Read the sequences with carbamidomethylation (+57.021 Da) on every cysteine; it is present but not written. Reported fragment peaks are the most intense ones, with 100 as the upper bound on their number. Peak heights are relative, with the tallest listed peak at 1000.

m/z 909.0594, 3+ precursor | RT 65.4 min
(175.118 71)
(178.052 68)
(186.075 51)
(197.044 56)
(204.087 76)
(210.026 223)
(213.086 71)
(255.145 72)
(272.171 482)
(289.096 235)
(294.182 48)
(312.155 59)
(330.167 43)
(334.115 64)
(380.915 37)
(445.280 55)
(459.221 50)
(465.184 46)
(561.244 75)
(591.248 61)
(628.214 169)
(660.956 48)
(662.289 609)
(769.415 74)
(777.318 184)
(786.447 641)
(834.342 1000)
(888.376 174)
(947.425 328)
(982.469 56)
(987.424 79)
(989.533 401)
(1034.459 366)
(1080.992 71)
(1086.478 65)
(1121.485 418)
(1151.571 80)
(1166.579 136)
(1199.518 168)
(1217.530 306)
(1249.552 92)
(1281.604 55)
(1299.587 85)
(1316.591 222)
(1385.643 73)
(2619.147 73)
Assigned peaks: 175.12: y1; 213.09: b2-18; 255.15: y2-17; 272.17: y2; 289.10: int CQ; 312.16: b3-18; 330.17: b3; 459.22: b4-18; 561.24: y4; 662.29: y5; 777.32: y6; 834.34: y7; 947.43: y8; 1034.46: y9; 1121.49: y10; 1199.52: b10-18; 1217.53: b10; 1249.55: y11; 1316.59: b11
Peptide call: ETVFIHCNTDVCQSSLGDTCEPR
Estimated probability: 99%
Formula: C110H173N33O42S3; Theoretical neutral mass: 2724.1578 Da; Error: -0.5 ppm; Intensity explained: 61%; Protein match: Zona pellucida sperm-binding protein 4 (LOC106573520, A0A1S3MLW1); Protein positions: 471-493

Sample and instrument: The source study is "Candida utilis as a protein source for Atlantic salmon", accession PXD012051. Organism(s): Salmo salar. Sample details: material: blood plasma. Proteolytic enzyme: trypsin. The data come from Q Exactive.